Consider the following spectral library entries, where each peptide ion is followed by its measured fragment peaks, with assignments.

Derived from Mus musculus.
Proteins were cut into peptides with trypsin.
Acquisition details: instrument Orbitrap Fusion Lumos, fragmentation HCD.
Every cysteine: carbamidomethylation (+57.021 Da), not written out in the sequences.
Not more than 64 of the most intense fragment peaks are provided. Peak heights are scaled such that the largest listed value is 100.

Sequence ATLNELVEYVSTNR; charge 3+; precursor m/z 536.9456
136.075 63 immonium Y
149.784 9
149.823 8
149.839 9
149.847 7
149.855 10
149.863 12
149.871 12
149.878 15
149.886 21
149.894 46
149.903 68
149.912 94
149.921 50
149.929 27
149.937 18
149.945 17
149.953 11
149.961 9
149.969 8
173.543 22
173.552 56
175.119 13 y1+
185.165 7
189.086 7
197.128 9
204.201 7
206.113 9
215.139 9
223.094 21
228.134 9
249.160 7
281.051 16
282.049 7
299.062 33
337.125 85
346.210 8
353.271 8
357.175 7 internal LNE
373.133 8
390.209 17 y3+
415.037 13
477.241 100 y4+
494.225 7
503.108 13
504.105 8
529.260 10 b5+
576.310 45 y5+
585.610 8
624.333 11 b6-H2O+
626.293 10
642.347 14 b6+
675.328 7
679.370 7
721.365 7 y6-H2O+
738.393 11
739.371 40 y6+
756.405 24
757.375 8
771.401 10
868.415 26 y7+
870.456 9 b8+
987.776 8
1287.640 7
How sure: 99%

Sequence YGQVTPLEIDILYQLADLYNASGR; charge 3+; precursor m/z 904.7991
173.541 5
173.550 62
181.096 4
229.118 3 internal ID
232.140 10 y2+
249.160 4 internal LY-CO
277.155 4 internal LY
292.129 21 internal YQ
300.154 4 internal LAD
319.172 15 y3+
340.187 7 internal PLE
342.202 5 internal IDI
349.150 21 b3+
390.209 11 y4+
405.213 9 internal LYQ
420.224 8 a4+
448.220 8 b4+
450.199 4
453.270 4 internal PLEI
504.252 32 y5+
514.229 4
531.255 15 b5-H2O+
549.266 21 b5+
568.297 18 internal PLEID
591.278 4
615.322 7
653.384 4
667.315 61 y6+
669.342 6
671.866 7
681.381 14 internal PLEIDI
704.359 4
746.408 5
753.396 4
759.403 6 b7+
780.399 31 y7+
782.422 4
794.465 9
870.431 4 b8-H2O+
888.444 15 b8+
895.426 71 y8+
948.453 4 y9-H2O+
957.528 8
966.463 100 y9+
1001.531 8 b9+
1058.574 4
1079.547 57 y10+
1085.588 8
1098.542 3 b10-H2O+
1116.555 29 b10+
1190.581 9 y11-NH3+
1198.666 4
1207.604 28 y11+
1211.626 5 b11-H2O+
1229.639 32 b11+
1324.713 4 b12-H2O+
1325.707 5 b12-NH3+
1342.723 28 b12+
1370.668 30 y12+
1384.731 5
1483.749 9 y13+
1505.789 10 b13+
1633.839 5 b14+
1711.867 4 y15+
How sure: 99%